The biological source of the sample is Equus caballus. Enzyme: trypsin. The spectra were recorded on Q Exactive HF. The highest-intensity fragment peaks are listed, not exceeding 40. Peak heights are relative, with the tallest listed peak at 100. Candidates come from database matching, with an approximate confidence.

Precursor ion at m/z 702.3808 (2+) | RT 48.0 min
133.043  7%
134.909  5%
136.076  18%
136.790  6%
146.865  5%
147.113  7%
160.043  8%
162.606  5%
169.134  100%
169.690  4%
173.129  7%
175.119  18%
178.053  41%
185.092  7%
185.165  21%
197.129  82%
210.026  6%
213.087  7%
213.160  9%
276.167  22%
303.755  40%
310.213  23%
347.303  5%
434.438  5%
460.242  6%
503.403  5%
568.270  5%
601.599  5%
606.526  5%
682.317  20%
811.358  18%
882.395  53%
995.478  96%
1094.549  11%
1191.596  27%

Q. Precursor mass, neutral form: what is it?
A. 1402.747 Da, found by subtracting 1.00728 from the m/z and multiplying the difference by 2.

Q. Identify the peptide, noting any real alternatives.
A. LVPVLAENYETR 99%

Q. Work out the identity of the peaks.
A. 175.119 [y_1+ +R], 276.167 [y_2+ +T], 568.270 [y_4+ +YE], 682.317 [y_5+ +N], 811.358 [y_6+ +E], 882.395 [y_7+ +A], 995.478 [y_8+ +L], 1094.549 [y_9+ +V], 1191.596 [y_10+ +P], 213.160 [b_2+ +LV], 310.213 [b_3+ +P], 185.165 [a_2+], 169.134 [int. VP-CO], 197.129 [int. VP], 136.076 [immonium Y]

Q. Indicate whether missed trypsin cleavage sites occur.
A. None.

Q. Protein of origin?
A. Serotransferrin (TF, P27425), residues 425 to 436.

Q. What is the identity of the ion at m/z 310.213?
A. The peak at m/z 310.213 is b_3+: the first 3 residues (LVP), charge 1+.

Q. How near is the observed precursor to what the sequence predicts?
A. Error in ppm: +1.0 (calculated m/z 702.3801).